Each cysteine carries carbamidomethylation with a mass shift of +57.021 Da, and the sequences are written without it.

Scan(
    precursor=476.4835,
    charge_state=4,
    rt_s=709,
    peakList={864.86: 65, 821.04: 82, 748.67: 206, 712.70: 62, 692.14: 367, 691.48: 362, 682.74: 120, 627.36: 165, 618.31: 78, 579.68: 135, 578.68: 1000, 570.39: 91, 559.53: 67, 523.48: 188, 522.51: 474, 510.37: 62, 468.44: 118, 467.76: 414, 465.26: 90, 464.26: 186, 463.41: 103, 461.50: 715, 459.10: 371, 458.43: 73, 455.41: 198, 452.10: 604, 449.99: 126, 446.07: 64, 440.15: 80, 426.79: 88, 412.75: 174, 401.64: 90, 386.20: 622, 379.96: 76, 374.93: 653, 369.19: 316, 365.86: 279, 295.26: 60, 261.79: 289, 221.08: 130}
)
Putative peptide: FYKEETKNDPEFVEK
Confidence: 0.90
Mods: none
Theoretical neutral mass: 1901.9047 Da
Bond coverage: 3 of 14
Source protein: Phosphoglycerate kinase (PGK1, Q9M7P7)
Protein's organism: Phaeodactylum tricornutum
Measured neutral mass: 1901.905 Da
Interpreted peaks:
mz,ion
261.79,y4^2
374.93,y6^2
386.20,b9^3
446.07,y11^3
461.50,b11^3
522.51,y4
523.48,y4 M+1
578.68,b9^2
682.74,b11-H2O^2
691.48,b11^2
748.67,y6

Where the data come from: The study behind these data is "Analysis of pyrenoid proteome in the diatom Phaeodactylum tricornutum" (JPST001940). Derived from Phaeodactylum tricornutum. For digestion, trypsin was used. Acquisition instrument: LTQ Orbitrap. MS2 resolution: low (0.5 m/z tolerance).